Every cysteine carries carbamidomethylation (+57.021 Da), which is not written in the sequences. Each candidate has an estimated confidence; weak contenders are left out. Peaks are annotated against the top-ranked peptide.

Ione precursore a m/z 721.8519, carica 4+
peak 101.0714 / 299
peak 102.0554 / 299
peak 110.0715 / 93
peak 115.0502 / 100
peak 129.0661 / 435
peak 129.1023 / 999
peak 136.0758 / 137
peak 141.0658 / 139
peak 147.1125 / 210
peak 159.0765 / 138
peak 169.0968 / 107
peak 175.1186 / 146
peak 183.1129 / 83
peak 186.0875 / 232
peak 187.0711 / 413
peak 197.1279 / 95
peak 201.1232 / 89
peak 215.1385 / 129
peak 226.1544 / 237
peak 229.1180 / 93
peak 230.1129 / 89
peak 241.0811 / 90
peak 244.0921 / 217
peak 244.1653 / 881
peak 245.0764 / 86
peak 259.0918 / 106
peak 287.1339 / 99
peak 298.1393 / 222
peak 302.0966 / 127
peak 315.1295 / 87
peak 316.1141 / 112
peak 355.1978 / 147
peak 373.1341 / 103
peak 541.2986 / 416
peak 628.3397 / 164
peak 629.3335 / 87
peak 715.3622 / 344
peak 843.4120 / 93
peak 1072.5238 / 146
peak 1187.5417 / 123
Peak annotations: {"147.1125": "y_1 +K", "244.1653": "y_2 +P", "541.2986": "y_5 +PAE", "715.3622": "y_7 +SS", "843.4120": "y_8 +Q", "1072.5238": "y_11 +GAT", "1187.5417": "y_12 +D", "129.0661": "b_2 +AG", "186.0875": "b_3 +G", "315.1295": "b_4 +E", "129.1023": "y_1-H2O", "226.1544": "y_2-H2O", "355.1978": "y_3-H2O", "101.0714": "a_2", "287.1339": "a_4", "115.0502": "internal GG", "159.0765": "internal GE-CO", "169.0968": "internal PA", "187.0711": "internal GE", "201.1232": "internal LD-CO", "229.1180": "internal LD", "230.1129": "internal TQ", "241.0811": "internal EE-H2O", "244.0921": "internal GGE", "245.0764": "internal DE", "259.0918": "internal EE", "298.1393": "internal PAE", "302.0966": "internal DEG", "316.1141": "internal GEE", "373.1341": "internal GGEE", "102.0554": "imm. E"}
Candidates:
1. AGGEELDEGVAKDNAKIDGATQSSPAEPK (prob. 90%)
PTMs: none | Precursor mass error: +1.8 ppm | Taxon: Homo sapiens | Measured neutral mass: 2883.378 Da

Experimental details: Sample from Homo sapiens. Recorded for this sample: material: peripheral blood mononuclear cells; treatment: inflammatory stimulation plus dexamethasone; extract: cytoplasmic proteins. Protease used: trypsin. How were the ions fragmented? By HCD.